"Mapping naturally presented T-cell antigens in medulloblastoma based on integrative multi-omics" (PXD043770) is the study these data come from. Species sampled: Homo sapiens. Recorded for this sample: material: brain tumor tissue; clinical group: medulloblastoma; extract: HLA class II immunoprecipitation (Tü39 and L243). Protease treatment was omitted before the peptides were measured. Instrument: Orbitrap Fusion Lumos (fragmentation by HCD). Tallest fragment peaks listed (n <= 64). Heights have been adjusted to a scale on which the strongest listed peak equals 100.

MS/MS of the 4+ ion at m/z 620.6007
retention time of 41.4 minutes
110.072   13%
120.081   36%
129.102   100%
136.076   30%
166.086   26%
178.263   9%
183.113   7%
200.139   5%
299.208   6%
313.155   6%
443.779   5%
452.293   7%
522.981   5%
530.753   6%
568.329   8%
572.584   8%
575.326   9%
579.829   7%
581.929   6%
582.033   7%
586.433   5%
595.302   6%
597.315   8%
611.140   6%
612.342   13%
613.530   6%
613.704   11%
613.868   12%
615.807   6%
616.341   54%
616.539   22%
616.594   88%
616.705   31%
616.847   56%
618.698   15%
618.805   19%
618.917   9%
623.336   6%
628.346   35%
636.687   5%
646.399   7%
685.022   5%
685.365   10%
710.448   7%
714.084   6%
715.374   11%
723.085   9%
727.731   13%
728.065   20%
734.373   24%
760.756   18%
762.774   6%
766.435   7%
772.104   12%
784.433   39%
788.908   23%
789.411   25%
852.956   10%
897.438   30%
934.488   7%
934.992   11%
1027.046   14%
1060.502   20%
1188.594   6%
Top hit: KAVKGKYKFLQKYYHRGAFF - near certain, 99%
Calculated monoisotopic mass: 2478.3688 Da | Mass error: +2.0 ppm | Share of listed intensity explained: 62% | Cleavages seen: 15 of 19 | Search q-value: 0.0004 | From protein: Microfibrillar-associated protein 1 (MFAP1, P55081) | Position in protein: 329-348 | Neutral mass: 2478.374 Da | Stretches of unproven order: G5-K6, L10-Q11, R16-A18
Labelled peaks:
mz,ion
166.086,y1+
313.155,y2+
597.315,y5+
734.373,y6+
897.438,y7+
1060.502,y8+
530.753,y8++
1188.594,y9+
715.374,y11++
788.908,y12++
852.956,y13++
934.488,y14++
1027.046,y16++
727.731,y17+++
760.756,y18+++
784.433,y19+++
200.139,b2+
299.208,b3+
452.293,b8++
646.399,b11++
710.448,b12++
723.085,b18+++
772.104,b19+++
183.113,b2-NH3+
443.779,b8-NH3++
616.341,precursor-NH3++++
110.072,Imm-H
120.081,Imm-F
136.076,Imm-Y
616.594,precursor-NH3++++ 13C
616.847,precursor-NH3++++ 13C2
728.065,y17+++ 13C
789.411,y12++ 13C
934.992,y14++ 13C